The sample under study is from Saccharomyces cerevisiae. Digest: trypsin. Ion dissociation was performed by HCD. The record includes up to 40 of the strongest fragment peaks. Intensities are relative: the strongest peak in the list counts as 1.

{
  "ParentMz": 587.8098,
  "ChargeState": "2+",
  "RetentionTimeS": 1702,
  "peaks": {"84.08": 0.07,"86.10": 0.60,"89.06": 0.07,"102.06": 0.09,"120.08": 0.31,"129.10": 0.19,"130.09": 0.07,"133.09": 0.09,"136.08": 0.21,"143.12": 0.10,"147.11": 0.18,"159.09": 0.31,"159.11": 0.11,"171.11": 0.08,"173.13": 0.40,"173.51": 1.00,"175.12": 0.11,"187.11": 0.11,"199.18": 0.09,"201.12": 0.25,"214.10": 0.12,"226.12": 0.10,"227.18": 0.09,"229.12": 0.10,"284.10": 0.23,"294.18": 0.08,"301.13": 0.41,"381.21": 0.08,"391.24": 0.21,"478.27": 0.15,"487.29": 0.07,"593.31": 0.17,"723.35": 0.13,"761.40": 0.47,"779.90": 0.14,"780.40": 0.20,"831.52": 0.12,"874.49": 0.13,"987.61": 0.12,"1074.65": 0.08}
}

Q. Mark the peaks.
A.
147.11 y1
294.18 y2
391.24 y3
478.27 y4
761.40 y6
381.21 y6²⁺
874.49 y7
301.13 b2
129.10 y1-H2O
130.09 y1-NH3
284.10 b2-NH3
84.08 imm K-NH3
86.10 imm L/I
120.08 imm F
159.09 imm W

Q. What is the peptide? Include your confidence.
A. WNLPWSPFK
Probability: 0.99

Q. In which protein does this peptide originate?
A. Translation initiation factor eIF2B subunit epsilon (GCD6, P32501), residues 95 to 103.